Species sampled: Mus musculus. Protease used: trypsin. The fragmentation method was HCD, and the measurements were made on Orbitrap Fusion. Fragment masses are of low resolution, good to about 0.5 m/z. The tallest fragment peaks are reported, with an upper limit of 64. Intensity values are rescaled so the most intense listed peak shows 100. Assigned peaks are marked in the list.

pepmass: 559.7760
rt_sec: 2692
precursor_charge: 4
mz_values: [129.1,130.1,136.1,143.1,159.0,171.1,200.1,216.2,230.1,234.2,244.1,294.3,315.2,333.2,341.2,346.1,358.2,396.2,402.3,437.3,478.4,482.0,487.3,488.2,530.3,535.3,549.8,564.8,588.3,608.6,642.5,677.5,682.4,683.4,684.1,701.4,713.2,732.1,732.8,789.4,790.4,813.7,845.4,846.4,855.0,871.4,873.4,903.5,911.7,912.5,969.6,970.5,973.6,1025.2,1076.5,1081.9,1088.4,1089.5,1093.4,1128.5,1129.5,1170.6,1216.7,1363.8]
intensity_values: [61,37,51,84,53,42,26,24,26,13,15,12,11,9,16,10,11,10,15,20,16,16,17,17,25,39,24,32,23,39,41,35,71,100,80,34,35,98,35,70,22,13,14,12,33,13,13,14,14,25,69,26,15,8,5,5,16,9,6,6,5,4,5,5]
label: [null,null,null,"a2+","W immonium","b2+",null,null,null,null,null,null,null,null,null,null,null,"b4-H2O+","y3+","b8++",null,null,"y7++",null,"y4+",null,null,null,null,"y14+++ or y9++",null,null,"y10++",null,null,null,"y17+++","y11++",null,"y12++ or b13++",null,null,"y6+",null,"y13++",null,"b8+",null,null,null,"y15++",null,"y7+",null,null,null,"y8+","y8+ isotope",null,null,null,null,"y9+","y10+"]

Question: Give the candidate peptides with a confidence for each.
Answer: VAQDNMDVFKDQWEKQVR (99%)

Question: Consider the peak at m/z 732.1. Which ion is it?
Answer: m/z 732.1 corresponds to y11++, i.e. the last 11 residues (VFKDQWEKQVR), charge 2+.

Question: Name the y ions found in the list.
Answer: y3, y4, y6, y7, y8, y9, y10, y11, y13, y15 and y17.